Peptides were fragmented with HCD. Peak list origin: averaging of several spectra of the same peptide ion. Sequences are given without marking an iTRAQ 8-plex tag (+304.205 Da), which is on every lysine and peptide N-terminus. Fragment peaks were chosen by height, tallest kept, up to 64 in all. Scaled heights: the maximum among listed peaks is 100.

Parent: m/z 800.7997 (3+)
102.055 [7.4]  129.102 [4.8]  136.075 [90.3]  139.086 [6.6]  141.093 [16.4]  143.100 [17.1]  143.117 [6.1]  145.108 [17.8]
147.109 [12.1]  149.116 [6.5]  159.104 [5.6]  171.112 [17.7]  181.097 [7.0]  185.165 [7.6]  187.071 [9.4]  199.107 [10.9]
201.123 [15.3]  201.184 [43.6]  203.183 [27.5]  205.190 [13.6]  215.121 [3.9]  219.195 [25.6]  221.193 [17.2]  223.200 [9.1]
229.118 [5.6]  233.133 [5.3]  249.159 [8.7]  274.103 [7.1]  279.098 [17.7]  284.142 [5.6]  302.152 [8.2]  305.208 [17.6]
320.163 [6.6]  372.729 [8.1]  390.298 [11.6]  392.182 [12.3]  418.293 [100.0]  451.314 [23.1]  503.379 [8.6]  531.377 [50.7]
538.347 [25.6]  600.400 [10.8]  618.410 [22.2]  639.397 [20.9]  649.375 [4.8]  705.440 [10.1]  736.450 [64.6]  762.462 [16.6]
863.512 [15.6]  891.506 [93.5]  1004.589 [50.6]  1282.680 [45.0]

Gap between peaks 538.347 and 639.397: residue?
Gap of 101.050 observed, consistent with residue mass 101.048 for threonine (T).

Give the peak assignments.
451.31 -> y1 +K, 538.35 -> y2 +S, 639.40 -> y3 +T, 736.45 -> y4 +P, 418.29 -> b1 +L, 531.38 -> b2 +L, 618.41 -> b3 +S, 705.44 -> b4 +S, 762.46 -> b5 +G, 891.51 -> b6 +E, 1004.59 -> b7 +L, 1282.68 -> b9 +YD, 600.40 -> b3-H2O, 390.30 -> a1, 503.38 -> a2, 863.51 -> a6, 143.12 -> internal-GI-CO, 171.11 -> internal-GI, 181.10 -> internal-PT-H2O, 187.07 -> internal-GE, 199.11 -> internal-PT, 201.12 -> internal-LS, 229.12 -> internal-DI, 274.10 -> internal-SGE, 279.10 -> internal-YD, 392.18 -> internal-LYD, 102.06 -> imm E, 136.08 -> imm Y, 305.21 -> tag ion

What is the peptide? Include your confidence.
{"LLSSGELYDIVGIPTSK": "99%"}

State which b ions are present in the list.
b1, b2, b3, b4, b5, b6, b7 and b9.

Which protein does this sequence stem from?
Probable ribose-5-phosphate isomerase 3, chloroplastic (RPI3, Q9S726), residues 84 to 100.